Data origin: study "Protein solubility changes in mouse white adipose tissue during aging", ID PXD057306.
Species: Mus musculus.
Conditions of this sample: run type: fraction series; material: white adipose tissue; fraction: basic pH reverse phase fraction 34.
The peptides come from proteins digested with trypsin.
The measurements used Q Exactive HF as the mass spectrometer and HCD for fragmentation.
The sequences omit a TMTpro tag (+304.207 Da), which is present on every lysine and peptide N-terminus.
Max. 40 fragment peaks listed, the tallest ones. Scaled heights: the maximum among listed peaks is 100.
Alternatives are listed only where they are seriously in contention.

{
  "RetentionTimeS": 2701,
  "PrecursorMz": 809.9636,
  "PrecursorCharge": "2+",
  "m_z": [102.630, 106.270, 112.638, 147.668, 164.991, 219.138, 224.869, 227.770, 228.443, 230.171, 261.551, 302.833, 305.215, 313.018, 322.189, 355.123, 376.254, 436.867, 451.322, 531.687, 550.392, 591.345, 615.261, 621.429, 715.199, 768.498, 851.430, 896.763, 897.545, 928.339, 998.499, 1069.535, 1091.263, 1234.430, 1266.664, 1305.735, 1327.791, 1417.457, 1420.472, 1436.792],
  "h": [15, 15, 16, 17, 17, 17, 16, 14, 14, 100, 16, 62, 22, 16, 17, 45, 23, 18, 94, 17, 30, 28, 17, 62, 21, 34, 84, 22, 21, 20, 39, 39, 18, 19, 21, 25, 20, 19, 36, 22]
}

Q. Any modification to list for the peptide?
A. Modifications to report: none.

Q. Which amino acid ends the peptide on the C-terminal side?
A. K (lysine).

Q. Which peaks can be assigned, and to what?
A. 451.322: y1, 550.392: y2, 621.429: y3, 768.498: y4, 897.545: y5, 376.254: b1, 591.345: b3, 851.430: b5, 998.499: b6, 1069.535: b7, 305.215: cleaved tag

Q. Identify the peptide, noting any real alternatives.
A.
1) ATNMEFAVK (99%)

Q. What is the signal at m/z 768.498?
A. m/z 768.498 is labelled y4, which refers to the last 4 residues (FAVK), charge 1+.

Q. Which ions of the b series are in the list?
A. b1, b3, b5, b6 and b7.

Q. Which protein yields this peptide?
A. Ribosomal protein S6 kinase alpha-3 (Rps6ka3, P18654), residues 443 to 451.